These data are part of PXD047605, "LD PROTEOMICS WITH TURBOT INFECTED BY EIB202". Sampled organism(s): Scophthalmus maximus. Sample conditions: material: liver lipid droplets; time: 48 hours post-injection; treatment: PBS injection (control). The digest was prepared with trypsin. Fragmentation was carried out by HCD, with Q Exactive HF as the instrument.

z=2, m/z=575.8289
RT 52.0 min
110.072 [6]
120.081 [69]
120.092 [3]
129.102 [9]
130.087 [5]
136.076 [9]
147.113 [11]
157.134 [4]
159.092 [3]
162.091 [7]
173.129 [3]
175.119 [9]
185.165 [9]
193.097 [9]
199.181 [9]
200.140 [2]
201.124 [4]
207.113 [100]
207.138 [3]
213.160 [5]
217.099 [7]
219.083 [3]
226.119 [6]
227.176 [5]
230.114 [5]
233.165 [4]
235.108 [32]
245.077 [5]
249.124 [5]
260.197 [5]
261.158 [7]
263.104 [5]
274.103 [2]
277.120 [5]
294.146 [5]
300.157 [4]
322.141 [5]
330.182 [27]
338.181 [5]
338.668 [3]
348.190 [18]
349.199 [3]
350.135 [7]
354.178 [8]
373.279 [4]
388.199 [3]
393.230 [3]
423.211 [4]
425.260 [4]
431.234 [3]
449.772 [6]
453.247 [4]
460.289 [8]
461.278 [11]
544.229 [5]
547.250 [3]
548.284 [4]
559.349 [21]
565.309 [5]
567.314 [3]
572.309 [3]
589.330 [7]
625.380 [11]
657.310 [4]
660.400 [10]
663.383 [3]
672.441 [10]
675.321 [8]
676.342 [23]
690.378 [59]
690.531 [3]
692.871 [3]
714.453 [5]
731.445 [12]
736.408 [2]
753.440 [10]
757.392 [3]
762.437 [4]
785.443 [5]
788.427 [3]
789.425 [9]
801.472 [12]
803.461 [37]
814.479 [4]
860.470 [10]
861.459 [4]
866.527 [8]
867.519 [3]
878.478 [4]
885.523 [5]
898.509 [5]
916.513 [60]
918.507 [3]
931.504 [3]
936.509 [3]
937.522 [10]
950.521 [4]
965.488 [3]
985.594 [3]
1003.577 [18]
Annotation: 147.113 -> y1, 261.158 -> y3, 589.330 -> y6, 1003.577 -> y10, 235.108 -> b2, 348.190 -> b3, 461.278 -> b4, 690.378 -> b6, 803.461 -> b7, 129.102 -> y1-H2O, 130.087 -> y1-NH3, 572.309 -> y6-NH3, 393.230 -> y8-H2O(2+), 449.772 -> y9-H2O(2+), 217.099 -> b2-H2O, 330.182 -> b3-H2O, 785.443 -> b7-H2O, 207.113 -> a2, 567.314 -> p-NH3(2+), 173.129 -> int. SL-CO, 199.181 -> int. LL-CO, 201.124 -> int. SL, 227.176 -> int. LL, 230.114 -> int. TQ, 120.081 -> imm F
Call: FSLLTQLSGGK (0.99)
PTMs: none
Mass error: +3.4 ppm
Share of listed intensity explained: 49%
Observed mass: 1149.643 Da
Probably mixed in: RLDYQIALQSLHLR (3+), giving 175.119 -> y1, 425.260 -> y3, 548.284 -> b4, 625.380 -> y5, 676.342 -> b5, 753.440 -> y6, 789.425 -> b6